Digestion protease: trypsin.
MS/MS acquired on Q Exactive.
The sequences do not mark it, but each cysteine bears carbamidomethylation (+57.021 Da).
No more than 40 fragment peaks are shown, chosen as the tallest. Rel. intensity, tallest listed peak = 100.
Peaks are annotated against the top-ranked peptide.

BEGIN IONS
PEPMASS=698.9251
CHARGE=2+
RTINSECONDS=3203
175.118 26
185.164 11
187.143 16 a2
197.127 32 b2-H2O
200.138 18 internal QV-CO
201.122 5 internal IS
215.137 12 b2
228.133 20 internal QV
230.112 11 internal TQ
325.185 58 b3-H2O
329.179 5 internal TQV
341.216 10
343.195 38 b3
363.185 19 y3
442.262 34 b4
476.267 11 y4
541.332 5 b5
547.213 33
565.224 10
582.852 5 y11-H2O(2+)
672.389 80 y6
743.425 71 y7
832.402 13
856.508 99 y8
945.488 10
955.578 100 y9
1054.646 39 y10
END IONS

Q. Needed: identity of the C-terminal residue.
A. That is lysine (K).

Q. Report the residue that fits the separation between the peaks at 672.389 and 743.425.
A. With a residue mass of 71.037, alanine (A) matches the gap of 71.036.

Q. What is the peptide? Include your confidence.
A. LTQVVIAPVISEK, probability 99%